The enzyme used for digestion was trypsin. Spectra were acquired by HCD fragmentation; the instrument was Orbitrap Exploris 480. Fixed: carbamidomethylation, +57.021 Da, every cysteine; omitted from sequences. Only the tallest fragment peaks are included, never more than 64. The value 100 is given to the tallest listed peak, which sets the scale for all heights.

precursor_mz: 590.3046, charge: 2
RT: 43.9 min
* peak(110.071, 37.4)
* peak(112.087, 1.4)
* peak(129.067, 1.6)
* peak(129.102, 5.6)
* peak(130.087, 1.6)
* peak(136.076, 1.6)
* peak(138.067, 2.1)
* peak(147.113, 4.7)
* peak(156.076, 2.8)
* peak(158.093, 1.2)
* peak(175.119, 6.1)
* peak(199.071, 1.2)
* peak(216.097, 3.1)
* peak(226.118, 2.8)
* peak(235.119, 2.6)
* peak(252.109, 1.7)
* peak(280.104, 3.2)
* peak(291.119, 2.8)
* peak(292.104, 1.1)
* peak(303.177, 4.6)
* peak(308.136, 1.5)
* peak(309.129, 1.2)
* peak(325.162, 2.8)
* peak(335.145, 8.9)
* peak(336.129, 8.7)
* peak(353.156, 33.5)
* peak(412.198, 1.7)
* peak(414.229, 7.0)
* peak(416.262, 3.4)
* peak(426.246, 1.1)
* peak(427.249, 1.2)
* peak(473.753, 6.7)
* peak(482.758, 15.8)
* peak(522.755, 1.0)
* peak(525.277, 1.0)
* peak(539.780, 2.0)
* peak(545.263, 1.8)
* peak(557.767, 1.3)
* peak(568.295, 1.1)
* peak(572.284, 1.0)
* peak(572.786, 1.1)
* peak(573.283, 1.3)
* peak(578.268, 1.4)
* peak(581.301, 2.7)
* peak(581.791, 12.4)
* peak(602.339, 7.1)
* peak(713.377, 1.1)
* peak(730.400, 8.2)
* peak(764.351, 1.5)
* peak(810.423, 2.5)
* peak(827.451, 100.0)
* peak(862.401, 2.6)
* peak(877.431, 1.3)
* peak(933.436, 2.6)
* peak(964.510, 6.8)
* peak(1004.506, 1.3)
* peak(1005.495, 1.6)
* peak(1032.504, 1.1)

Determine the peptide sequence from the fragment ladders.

The neutral mass of the precursor (m/z 590.3046, 2+) is 1178.595 Da.

y ions: C-terminus first, starting mass water plus a proton (19.018):
y1 175.119: +156.101 = R
y ion 303.177: +128.058 = possibly Q, or A + G (order not shown)
y ion 416.262: +113.085 = L/I
y ion 602.339: +186.077 = W
y ion 730.400: +128.061 = Q
y ion 827.451: +97.051 = P
y ion 964.510: +137.059 = H
Step from the final y ion to the whole peptide (MH+): 215.09 = possibly N + T, or Q + S (order not shown)

Reading from the N-terminal end, the b series starts at a proton (1.007):
b2 216.097: +215.090 = possibly N + T, or Q + S (order not shown)
b3 353.156: +137.059 = H
b5 578.268: +225.112 = possibly P + Q (order not shown)
b6 764.351: +186.083 = W
b7 877.431: +113.080 = L/I
b ion 1005.495: +128.064 = possibly Q, or A + G (order not shown)
Step from the last b ion to MH+ less water: 156.10 = R

That gives <gap 215.090>HPQWL<gap 128.064>R; these steps do not settle the rest. L stands for leucine or isoleucine, which have the same mass.

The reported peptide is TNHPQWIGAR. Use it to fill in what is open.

215.090 Da is TN, whose residues add up to 215.091.
128.064 Da is GA, whose residues add up to 128.059.
The whole peptide comes to 1178.594 Da, against 1178.595 measured.

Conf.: 99%
Annotated peaks: 110.071 H immonium | 112.087 R-NH3 immonium | 129.067 int(GA) | 158.093 y1-NH3+ | 175.119 y1+ | 199.071 b2-NH3+ | 216.097 b2+ | 226.118 int(PQ) | 235.119 int(HP) | 252.109 int(NH) | 303.177 y3+ | 325.162 a3+ | 335.145 b3-H2O+ | 336.129 b3-NH3+ | 353.156 b3+ | 412.198 int(PQW) | 414.229 y7++ | 416.262 y4+ | 482.758 y8++ | 525.277 int(PQWI) | 539.780 y9++ | 578.268 b5+ | 581.301 precursor-H2O++ | 581.791 precursor-NH3++ | 602.339 y5+ | 713.377 y6-NH3+ | 730.400 y6+ | 764.351 b6+ | 810.423 y7-NH3+ | 827.451 y7+ | 877.431 b7+ | 964.510 y8+ | 1005.495 b9+